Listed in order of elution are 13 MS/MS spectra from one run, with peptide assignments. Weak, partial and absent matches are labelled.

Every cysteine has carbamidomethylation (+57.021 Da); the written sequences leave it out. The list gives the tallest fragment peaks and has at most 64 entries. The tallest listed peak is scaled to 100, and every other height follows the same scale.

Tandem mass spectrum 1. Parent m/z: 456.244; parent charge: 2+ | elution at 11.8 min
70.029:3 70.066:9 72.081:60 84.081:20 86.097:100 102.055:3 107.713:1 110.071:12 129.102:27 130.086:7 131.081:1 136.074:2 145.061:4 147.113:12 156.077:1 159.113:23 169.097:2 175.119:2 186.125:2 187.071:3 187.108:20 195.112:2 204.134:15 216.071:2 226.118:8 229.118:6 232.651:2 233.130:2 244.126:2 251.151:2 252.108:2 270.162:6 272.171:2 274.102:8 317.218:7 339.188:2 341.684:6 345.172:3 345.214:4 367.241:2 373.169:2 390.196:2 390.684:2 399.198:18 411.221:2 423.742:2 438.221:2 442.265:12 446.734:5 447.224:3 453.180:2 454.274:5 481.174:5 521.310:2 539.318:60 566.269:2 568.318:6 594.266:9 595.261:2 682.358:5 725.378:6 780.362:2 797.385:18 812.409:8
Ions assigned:
| m/z | ion |
|---|---|
| 70.066 | imm P |
| 72.081 | imm V |
| 84.081 | imm K-NH3 |
| 102.055 | imm E |
| 129.102 | y_1-H2O |
| 130.086 | y_1-NH3 |
| 145.061 | internal SG |
| 147.113 | y_1 |
| 159.113 | a_2 |
| 169.097 | b_2-H2O |
| 187.071 | internal GE |
| 187.108 | b_2 |
| 195.112 | internal PP |
| 226.118 | b_3-H2O |
| 244.126 | b_3 |
| 270.162 | y_5²⁺ |
| 274.102 | internal SGE |
| 345.214 | y_3 |
| 373.169 | b_4 |
| 442.265 | y_4 |
| 521.310 | y_5-H2O |
| 539.318 | y_5 |
| 725.378 | y_7 |
| 812.409 | y_8 |
Assignment: VSGEPPPTK (confidence 99%)
Stretches of unproven order: P7-T8

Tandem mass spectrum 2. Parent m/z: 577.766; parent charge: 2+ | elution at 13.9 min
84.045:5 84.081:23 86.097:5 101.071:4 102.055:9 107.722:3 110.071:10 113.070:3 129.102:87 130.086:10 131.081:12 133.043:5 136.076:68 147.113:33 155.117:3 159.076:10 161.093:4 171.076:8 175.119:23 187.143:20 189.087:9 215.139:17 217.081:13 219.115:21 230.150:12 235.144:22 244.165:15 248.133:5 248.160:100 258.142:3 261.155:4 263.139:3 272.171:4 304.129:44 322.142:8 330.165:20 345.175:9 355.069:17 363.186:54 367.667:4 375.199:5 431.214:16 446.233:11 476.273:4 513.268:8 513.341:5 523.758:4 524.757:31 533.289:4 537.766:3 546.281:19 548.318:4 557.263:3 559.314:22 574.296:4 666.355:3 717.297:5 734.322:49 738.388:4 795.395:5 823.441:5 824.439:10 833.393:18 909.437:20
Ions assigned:
| m/z | ion |
|---|---|
| 84.045 | imm Q-NH3 |
| 84.081 | imm K-NH3 |
| 101.071 | imm Q |
| 129.102 | y_1-H2O |
| 130.086 | y_1-NH3 |
| 131.081 | a_2 |
| 133.043 | imm C(cam) |
| 136.076 | imm Y |
| 147.113 | y_1 |
| 159.076 | b_2 |
| 261.155 | y_2 |
| 304.129 | b_3-H2O |
| 322.142 | b_3 |
| 367.667 | y_6²⁺ |
| 375.199 | y_3 |
| 446.233 | y_4 |
| 557.263 | y_5-NH3 |
| 574.296 | y_5 |
| 717.297 | y_6-NH3 |
| 734.322 | y_6 |
| 833.393 | y_7 |
Assignment: GTYVCQANNK (confidence 99%)
Stretches of unproven order: G1-T2

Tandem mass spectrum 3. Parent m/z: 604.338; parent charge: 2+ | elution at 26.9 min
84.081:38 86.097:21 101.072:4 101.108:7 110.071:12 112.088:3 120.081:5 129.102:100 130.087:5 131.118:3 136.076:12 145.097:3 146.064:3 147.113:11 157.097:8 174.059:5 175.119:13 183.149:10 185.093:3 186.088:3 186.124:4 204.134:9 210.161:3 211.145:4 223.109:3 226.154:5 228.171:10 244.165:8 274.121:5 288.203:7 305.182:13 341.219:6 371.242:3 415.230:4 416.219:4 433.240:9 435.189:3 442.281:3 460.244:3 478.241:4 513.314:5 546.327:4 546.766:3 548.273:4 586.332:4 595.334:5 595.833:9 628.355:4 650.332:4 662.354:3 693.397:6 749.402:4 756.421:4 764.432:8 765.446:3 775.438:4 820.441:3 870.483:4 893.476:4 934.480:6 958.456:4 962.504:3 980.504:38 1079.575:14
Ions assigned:
| m/z | ion |
|---|---|
| 84.081 | imm K-NH3 |
| 86.097 | imm L/I |
| 101.072 | imm Q |
| 101.108 | a_1 |
| 120.081 | imm F |
| 129.102 | y_1-H2O |
| 130.087 | y_1-NH3 |
| 147.113 | y_1 |
| 186.124 | y_2-H2O |
| 204.134 | y_2 |
| 210.161 | b_2-H2O |
| 211.145 | b_2-NH3 |
| 228.171 | b_2 |
| 305.182 | y_3 |
| 415.230 | y_4-H2O |
| 416.219 | y_4-NH3 |
| 433.240 | y_4 |
| 435.189 | internal SEAF |
| 546.327 | y_5 |
| 595.334 | parent-H2O²⁺ |
| 595.833 | parent-NH3²⁺ |
| 662.354 | b_6 |
| 693.397 | y_6 |
| 764.432 | y_7 |
| 775.438 | b_7 |
| 893.476 | y_8 |
| 962.504 | y_9-H2O |
| 980.504 | y_9 |
| 1079.575 | y_10 |
Assignment: KVSEAFIQTGK (confidence 99%)
Protein match: Glycerol-3-phosphate dehydrogenase [NAD(+)] (A0A7M7H7T6) | Stretches of unproven order: none

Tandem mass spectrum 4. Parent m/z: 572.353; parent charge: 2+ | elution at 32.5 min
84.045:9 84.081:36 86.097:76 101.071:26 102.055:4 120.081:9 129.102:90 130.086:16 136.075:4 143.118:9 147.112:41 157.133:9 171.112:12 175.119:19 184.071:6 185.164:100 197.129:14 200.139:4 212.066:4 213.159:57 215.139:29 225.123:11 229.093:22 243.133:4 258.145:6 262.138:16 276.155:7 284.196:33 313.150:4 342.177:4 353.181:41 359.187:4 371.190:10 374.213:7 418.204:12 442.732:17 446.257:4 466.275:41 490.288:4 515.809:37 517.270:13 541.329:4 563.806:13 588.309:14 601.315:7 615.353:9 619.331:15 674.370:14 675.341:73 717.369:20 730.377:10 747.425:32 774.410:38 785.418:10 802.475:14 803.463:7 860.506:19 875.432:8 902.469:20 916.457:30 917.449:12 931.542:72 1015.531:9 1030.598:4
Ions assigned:
| m/z | ion |
|---|---|
| 84.045 | imm E-H2O |
| 84.081 | imm K-NH3 |
| 86.097 | imm L/I |
| 102.055 | imm E |
| 129.102 | y_1-H2O |
| 130.086 | y_1-NH3 |
| 143.118 | internal VA-CO |
| 147.112 | y_1 |
| 171.112 | internal VA |
| 185.164 | a_2 |
| 197.129 | internal TL-H2O |
| 213.159 | b_2 |
| 215.139 | internal TL |
| 258.145 | y_2-H2O |
| 276.155 | y_2 |
| 284.196 | b_3 |
| 374.213 | y_6²⁺ |
| 466.275 | y_8²⁺ |
| 490.288 | y_4 |
| 515.809 | y_9²⁺ |
| 601.315 | y_5-H2O |
| 619.331 | y_5 |
| 747.425 | y_6 |
| 860.506 | y_7 |
| 931.542 | y_8 |
Assignment: IVAIKETLEK (confidence 99%)
Protein match: Receptor expression-enhancing protein (100123339, A0A7M7GBX9) | Stretches of unproven order: T7-L8
Probably co-isolated: EIQVSAVQDR, charge 2, m/z 572.80; its peaks: y_1 175.119, b_2 243.133, b_3 371.190, y_3 418.204, y_4 517.270, y_5 588.309, y_6 675.341, y_7 774.410, y_8 902.469

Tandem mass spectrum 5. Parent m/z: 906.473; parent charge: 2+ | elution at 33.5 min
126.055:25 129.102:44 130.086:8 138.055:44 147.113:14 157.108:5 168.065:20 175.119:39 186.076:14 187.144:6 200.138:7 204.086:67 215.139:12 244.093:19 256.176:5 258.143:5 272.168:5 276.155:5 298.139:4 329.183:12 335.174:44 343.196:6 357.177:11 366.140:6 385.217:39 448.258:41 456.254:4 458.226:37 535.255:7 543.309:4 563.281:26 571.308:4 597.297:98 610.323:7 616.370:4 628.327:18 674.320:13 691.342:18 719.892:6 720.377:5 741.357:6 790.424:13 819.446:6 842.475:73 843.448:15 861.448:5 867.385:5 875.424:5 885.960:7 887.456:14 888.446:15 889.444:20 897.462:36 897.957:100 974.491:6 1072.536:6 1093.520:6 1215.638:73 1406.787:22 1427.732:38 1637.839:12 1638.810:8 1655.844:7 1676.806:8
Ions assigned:
| m/z | ion |
|---|---|
| 157.108 | y_1-H2O |
| 175.119 | y_1 |
| 244.093 | internal DAG |
| 256.176 | b_2 |
| 258.143 | internal GLS |
| 329.183 | internal AGLS |
| 357.177 | internal DAGL |
| 385.217 | b_3 |
| 456.254 | y_4-NH3 |
| 597.297 | b_5 |
| 887.456 | y_8 |
| 897.462 | parent-H2O²⁺ |
| 897.957 | parent-NH3²⁺ |
| 974.491 | y_9 |
| 1215.638 | y_12 |
| 1427.732 | y_14 |
| 1637.839 | b_16 |
| 1638.810 | y_16-NH3 |
| 1655.844 | y_16 |
Assignment: RVEPDAGLSASQQNLAR (confidence 90%)
Stretches of unproven order: P4-D5, A6-L8, A10-A16

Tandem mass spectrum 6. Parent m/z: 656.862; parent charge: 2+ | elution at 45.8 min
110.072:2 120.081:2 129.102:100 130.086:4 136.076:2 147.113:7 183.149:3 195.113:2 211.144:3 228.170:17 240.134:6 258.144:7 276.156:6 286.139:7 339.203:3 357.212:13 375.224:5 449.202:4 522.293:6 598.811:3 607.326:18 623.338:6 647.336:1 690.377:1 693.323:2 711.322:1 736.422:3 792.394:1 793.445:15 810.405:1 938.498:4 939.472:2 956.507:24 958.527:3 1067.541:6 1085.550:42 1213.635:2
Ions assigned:
| m/z | ion |
|---|---|
| 120.081 | imm F |
| 129.102 | y_1-H2O |
| 130.086 | y_1-NH3 |
| 136.076 | imm Y |
| 147.113 | y_1 |
| 211.144 | b_2-NH3 |
| 228.170 | b_2 |
| 258.144 | y_2-H2O |
| 276.156 | y_2 |
| 339.203 | b_3-H2O |
| 357.212 | b_3 |
| 375.224 | y_3 |
| 522.293 | y_4 |
| 598.811 | y_10-NH3²⁺ |
| 607.326 | y_10²⁺ |
| 623.338 | y_5 |
| 690.377 | b_6 |
| 736.422 | y_6 |
| 793.445 | y_7 |
| 938.498 | b_8 |
| 939.472 | y_8-NH3 |
| 956.507 | y_8 |
| 1067.541 | y_9-H2O |
| 1085.550 | y_9 |
| 1213.635 | y_10 |
Assignment: VKEYGLTFVEK (confidence 99%)
Protein match: Voltage-dependent anion-selective channel protein 3 (100120516, A0A7M7GKF6) | Stretches of unproven order: none

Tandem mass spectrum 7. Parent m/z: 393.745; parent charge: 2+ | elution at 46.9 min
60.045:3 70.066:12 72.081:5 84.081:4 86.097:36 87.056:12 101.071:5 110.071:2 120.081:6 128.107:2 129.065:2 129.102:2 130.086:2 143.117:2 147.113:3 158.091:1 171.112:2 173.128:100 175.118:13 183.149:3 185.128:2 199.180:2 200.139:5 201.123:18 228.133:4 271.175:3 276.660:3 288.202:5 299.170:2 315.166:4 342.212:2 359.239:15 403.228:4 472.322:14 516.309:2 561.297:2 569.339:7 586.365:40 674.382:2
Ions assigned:
| m/z | ion |
|---|---|
| 60.045 | a_1 |
| 86.097 | imm L/I |
| 87.056 | imm N |
| 158.091 | y_1-NH3 |
| 173.128 | a_2 |
| 175.118 | y_1 |
| 185.128 | internal LA |
| 200.139 | internal LN-CO |
| 201.123 | b_2 |
| 228.133 | internal LN |
| 271.175 | y_2-NH3 |
| 288.202 | y_2 |
| 299.170 | internal NLA |
| 315.166 | b_3 |
| 342.212 | y_3-NH3 |
| 359.239 | y_3 |
| 472.322 | y_4 |
| 569.339 | y_5-NH3 |
| 586.365 | y_5 |
Assignment: SLNLALR (confidence 50%) / SINIALR (confidence 50%)

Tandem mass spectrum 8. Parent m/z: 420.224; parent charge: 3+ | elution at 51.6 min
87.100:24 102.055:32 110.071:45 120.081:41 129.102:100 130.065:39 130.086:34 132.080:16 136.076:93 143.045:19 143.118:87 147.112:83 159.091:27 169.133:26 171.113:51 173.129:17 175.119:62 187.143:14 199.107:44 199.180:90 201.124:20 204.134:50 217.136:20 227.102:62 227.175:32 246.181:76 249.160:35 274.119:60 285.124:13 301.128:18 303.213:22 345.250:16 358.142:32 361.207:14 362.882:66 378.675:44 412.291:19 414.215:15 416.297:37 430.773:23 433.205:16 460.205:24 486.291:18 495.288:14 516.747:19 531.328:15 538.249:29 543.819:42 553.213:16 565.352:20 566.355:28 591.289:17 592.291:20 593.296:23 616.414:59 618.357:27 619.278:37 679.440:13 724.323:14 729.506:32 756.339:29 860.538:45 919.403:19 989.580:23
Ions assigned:
| m/z | ion |
|---|---|
| 110.071 | imm H |
| 129.102 | y_1-H2O |
| 130.086 | y_1-NH3 |
| 136.076 | imm Y |
| 147.112 | y_1 |
| 159.091 | imm W |
| 199.180 | a_2 |
| 204.134 | y_2 |
| 227.175 | b_2 |
| 378.675 | y_6²⁺ |
| 414.215 | internal LYH |
| 433.205 | y_4 |
| 460.205 | y_7²⁺ |
| 516.747 | y_8²⁺ |
| 553.213 | internal HWND |
| 619.278 | y_5 |
| 756.339 | y_6 |
| 919.403 | y_7 |
Assignment: ILLYHWNDGK (confidence 99%)
Protein match: DNA damage-binding protein 1 (A0A7M7LMT6) | Stretches of unproven order: N7-D8
Probably co-isolated: VAPEMISIIKR, charge 3, m/z 419.58; its peaks: b_2 171.113, y_1 175.119, y_2 303.213, y_3 416.297, y_5 616.414, y_7 860.538, y_8 989.580

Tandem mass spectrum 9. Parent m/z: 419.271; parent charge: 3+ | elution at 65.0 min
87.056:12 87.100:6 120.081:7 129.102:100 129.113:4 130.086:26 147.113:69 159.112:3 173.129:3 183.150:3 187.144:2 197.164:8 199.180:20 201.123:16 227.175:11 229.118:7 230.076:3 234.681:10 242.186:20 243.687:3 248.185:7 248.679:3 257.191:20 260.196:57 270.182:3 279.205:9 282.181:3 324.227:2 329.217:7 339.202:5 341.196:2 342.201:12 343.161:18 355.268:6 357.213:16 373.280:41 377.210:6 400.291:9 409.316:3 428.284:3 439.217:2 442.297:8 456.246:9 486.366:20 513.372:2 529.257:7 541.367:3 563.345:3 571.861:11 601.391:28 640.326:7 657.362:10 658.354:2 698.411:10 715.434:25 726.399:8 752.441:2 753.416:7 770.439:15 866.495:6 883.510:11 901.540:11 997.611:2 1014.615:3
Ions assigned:
| m/z | ion |
|---|---|
| 87.056 | imm N |
| 129.102 | y_1-H2O |
| 130.086 | y_1-NH3 |
| 147.113 | y_1 |
| 173.129 | internal LS-CO |
| 187.144 | y_3²⁺ |
| 199.180 | internal LI-CO |
| 201.123 | internal LS |
| 227.175 | internal LI |
| 229.118 | internal DL |
| 230.076 | internal ND |
| 242.186 | b_2 |
| 243.687 | y_4²⁺ |
| 260.196 | y_2 |
| 329.217 | internal KLS |
| 342.201 | internal DLI |
| 343.161 | internal NDL |
| 355.268 | b_3 |
| 373.280 | y_3 |
| 377.210 | b_7-NH3²⁺ |
| 428.284 | internal KLSV |
| 442.297 | b_4 |
| 456.246 | internal NDLI |
| 486.366 | y_4 |
| 513.372 | a_5 |
| 541.367 | b_5 |
| 563.345 | y_10-NH3²⁺ |
| 571.861 | y_10²⁺ |
| 601.391 | y_5 |
| 698.411 | y_6-NH3 |
| 715.434 | y_6 |
| 753.416 | b_7-NH3 |
| 770.439 | b_7 |
| 866.495 | b_8-NH3 |
| 901.540 | y_8 |
| 1014.615 | y_9 |
Assignment: IKLSVNDLIIK (confidence 99%)
Protein match: Tyr recombinase domain-containing protein (100122952, A0A7M7HH37) | Stretches of unproven order: none

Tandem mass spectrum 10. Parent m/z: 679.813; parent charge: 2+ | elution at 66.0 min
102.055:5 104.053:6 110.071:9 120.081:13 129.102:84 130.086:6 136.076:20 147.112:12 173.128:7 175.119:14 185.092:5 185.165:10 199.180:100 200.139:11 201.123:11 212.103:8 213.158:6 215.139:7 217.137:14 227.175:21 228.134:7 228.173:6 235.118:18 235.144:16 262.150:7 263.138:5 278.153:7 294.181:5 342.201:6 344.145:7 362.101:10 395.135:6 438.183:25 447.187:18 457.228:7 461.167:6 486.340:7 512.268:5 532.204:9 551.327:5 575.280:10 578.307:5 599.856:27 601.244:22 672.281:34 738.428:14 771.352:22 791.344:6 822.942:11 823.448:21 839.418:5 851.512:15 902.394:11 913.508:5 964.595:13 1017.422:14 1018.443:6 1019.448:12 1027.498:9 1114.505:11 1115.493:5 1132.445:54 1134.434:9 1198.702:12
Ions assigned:
| m/z | ion |
|---|---|
| 104.053 | imm M |
| 129.102 | y_1-H2O |
| 130.086 | y_1-NH3 |
| 136.076 | imm Y |
| 147.112 | y_1 |
| 199.180 | a_2 |
| 227.175 | b_2 |
| 278.153 | y_2 |
| 342.201 | b_3 |
| 344.145 | internal IDD |
| 362.101 | internal DDM |
| 395.135 | internal AYC |
| 438.183 | y_3 |
| 457.228 | b_4 |
| 461.167 | internal DDMV |
| 601.244 | y_4 |
| 672.281 | y_5 |
| 771.352 | y_6 |
| 902.394 | y_7 |
| 1017.422 | y_8 |
| 1132.445 | y_9 |
Assignment: LIDDMVAYCMK (confidence 99%)
Protein match: Isocitrate dehydrogenase [NADP] (A0A7M7GAJ9) | Stretches of unproven order: none

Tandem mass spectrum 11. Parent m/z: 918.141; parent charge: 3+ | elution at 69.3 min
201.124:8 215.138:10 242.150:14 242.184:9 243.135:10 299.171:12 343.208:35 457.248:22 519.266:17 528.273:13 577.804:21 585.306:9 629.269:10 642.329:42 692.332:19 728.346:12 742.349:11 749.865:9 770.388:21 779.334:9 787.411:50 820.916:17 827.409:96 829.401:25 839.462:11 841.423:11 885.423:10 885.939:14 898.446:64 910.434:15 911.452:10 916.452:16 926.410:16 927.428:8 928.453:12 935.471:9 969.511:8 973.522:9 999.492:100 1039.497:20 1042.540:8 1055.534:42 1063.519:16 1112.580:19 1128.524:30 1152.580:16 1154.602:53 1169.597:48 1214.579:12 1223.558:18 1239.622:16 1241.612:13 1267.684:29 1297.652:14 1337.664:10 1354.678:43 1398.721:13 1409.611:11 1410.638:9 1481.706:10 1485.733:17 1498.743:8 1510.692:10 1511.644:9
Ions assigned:
| m/z | ion |
|---|---|
| 215.138 | internal LT |
| 242.184 | internal LK |
| 299.171 | b_3 |
| 343.208 | y_3 |
| 457.248 | y_4 |
| 519.266 | b_10-H2O²⁺ |
| 528.273 | b_10²⁺ |
| 577.804 | b_11²⁺ |
| 585.306 | y_5 |
| 642.329 | y_6 |
| 770.388 | y_7 |
| 820.916 | b_16²⁺ |
| 827.409 | y_8 |
| 839.462 | b_8 |
| 898.446 | y_9 |
| 999.492 | y_10 |
| 1055.534 | b_10 |
| 1112.580 | y_11 |
| 1152.580 | y_12-NH3 |
| 1154.602 | b_11 |
| 1169.597 | y_12 |
| 1267.684 | b_12 |
| 1297.652 | y_13 |
| 1354.678 | y_14 |
| 1398.721 | b_13 |
Assignment: ANLKPTDVSEVIMGQGLTAGQGQNPAR (confidence 99%)
Protein match: Uncharacterized protein (100123392, A0A7M7G7D5) | Stretches of unproven order: A1-L3, K4-V8, S9-E10, P25-R27

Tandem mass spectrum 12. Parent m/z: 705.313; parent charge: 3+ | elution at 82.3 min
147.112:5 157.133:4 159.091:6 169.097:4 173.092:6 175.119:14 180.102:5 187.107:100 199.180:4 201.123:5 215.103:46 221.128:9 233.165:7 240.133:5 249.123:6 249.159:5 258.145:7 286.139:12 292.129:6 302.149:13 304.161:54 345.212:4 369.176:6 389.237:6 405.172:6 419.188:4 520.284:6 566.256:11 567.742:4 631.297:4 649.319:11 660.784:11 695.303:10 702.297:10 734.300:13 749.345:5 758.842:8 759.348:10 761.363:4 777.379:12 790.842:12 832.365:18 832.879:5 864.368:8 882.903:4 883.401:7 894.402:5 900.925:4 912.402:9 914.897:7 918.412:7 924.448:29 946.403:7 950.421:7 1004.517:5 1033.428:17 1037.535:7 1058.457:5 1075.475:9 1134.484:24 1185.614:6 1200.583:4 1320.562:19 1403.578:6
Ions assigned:
| m/z | ion |
|---|---|
| 159.091 | imm W |
| 173.092 | internal AT |
| 175.119 | y_1 |
| 187.107 | a_2 |
| 215.103 | b_2 |
| 221.128 | internal TF-CO |
| 249.123 | internal TF |
| 258.145 | a_3 |
| 286.139 | b_3 |
| 304.161 | y_2 |
| 369.176 | b_4-H2O |
| 419.188 | y_3 |
| 566.256 | y_4 |
| 567.742 | y_9²⁺ |
| 660.784 | y_10²⁺ |
| 695.303 | y_5 |
| 702.297 | y_11-CH4SO²⁺ |
| 734.300 | y_11²⁺ |
| 758.842 | y_12-CH4SO²⁺ |
| 759.348 | y_12-CH4SO²⁺+i |
| 790.842 | y_12²⁺ |
| 832.365 | y_6 |
| 864.368 | y_13²⁺ |
| 882.903 | y_14-CH4SO²⁺ |
| 883.401 | y_14-CH4SO²⁺+i |
| 914.897 | y_14²⁺ |
| 946.403 | y_7 |
| 950.421 | y_15²⁺ |
| 1033.428 | y_8 |
| 1134.484 | y_9 |
| 1320.562 | y_10 |
Assignment: DVATFLM[+15.9949]WTSNHEFDER (confidence 99%)
Protein match: Cytochrome c1 (A0A7M7TDP1) | Stretches of unproven order: D1-V2

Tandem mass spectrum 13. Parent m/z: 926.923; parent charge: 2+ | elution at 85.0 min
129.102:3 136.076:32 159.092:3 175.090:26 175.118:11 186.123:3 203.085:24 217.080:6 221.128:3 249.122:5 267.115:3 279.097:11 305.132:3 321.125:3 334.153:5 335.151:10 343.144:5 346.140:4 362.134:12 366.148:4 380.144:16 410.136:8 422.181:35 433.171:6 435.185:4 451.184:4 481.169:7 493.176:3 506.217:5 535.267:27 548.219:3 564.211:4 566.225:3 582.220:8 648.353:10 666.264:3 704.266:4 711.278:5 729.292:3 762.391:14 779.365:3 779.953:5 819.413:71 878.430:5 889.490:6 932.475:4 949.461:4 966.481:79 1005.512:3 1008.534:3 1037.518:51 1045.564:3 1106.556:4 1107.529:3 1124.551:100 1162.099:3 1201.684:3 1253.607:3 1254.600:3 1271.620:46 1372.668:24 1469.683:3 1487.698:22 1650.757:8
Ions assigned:
| m/z | ion |
|---|---|
| 136.076 | imm Y |
| 175.090 | a_2 |
| 175.118 | y_1 |
| 203.085 | b_2 |
| 217.080 | internal DT |
| 221.128 | internal TF-CO |
| 249.122 | internal TF |
| 279.097 | internal YD |
| 335.151 | y_2 |
| 362.134 | internal YDT-H2O |
| 366.148 | b_3 |
| 380.144 | internal YDT |
| 410.136 | internal MYD |
| 422.181 | y_3 |
| 451.184 | internal DTFS |
| 535.267 | y_4 |
| 564.211 | b_5-H2O |
| 582.220 | b_5 |
| 648.353 | y_5 |
| 711.278 | b_6-H2O |
| 729.292 | b_6 |
| 762.391 | y_6 |
| 819.413 | y_7 |
| 949.461 | y_8-NH3 |
| 966.481 | y_8 |
| 1037.518 | y_9 |
| 1107.529 | y_10-NH3 |
| 1124.551 | y_10 |
| 1253.607 | y_11-H2O |
| 1254.600 | y_11-NH3 |
| 1271.620 | y_11 |
| 1372.668 | y_12 |
| 1469.683 | y_13-H2O |
| 1487.698 | y_13 |
| 1650.757 | y_14 |
Assignment: AMYDTFSAFGNILSCR (confidence 99%)
Protein match: Polyadenylate-binding protein (100113726, A0A7M7J6Q0) | Stretches of unproven order: A1-M2

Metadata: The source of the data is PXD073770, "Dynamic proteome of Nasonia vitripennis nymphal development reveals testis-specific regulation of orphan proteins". The specimen is from Nasonia vitripennis. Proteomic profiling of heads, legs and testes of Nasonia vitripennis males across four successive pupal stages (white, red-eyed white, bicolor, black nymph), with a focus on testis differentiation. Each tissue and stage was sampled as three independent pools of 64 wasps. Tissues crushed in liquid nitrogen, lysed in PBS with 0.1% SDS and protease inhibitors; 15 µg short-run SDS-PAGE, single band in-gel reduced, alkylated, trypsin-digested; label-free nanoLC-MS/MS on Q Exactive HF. Digestion of the proteins employed trypsin. Measured on Q Exactive HF.